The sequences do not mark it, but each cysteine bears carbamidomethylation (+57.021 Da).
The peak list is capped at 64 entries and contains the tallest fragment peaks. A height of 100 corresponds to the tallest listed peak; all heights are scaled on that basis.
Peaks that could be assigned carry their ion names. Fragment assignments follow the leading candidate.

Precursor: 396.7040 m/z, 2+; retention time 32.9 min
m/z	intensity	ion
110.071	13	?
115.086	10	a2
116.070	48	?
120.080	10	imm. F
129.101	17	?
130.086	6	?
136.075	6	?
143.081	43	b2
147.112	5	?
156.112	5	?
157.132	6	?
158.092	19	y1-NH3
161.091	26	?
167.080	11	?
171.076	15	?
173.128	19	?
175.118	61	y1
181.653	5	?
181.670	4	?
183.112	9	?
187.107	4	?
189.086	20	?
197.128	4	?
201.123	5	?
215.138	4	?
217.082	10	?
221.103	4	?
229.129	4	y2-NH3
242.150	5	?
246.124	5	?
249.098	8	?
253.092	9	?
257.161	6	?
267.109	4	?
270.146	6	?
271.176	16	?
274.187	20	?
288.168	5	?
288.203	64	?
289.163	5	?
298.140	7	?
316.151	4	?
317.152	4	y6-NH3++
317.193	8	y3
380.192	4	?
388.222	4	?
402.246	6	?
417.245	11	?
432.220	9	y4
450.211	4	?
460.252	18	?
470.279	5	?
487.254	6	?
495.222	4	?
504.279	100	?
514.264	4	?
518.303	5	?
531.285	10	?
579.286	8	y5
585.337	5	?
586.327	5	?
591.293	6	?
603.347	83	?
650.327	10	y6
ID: AAAFDAAR
Chance of being right: 99%
PTMs: none
Formula: C34H53N11O11
Monoisotopic mass: 791.3926 Da
Explained intensity: 21%
Backbone bonds with an ion: 5 of 7

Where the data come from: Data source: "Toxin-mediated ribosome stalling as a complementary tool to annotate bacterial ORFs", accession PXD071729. Sample source (organism): Mycobacterium tuberculosis H37Rv. The enzyme used for digestion was trypsin. The mass spectrometer used for acquisition was Orbitrap Eclipse.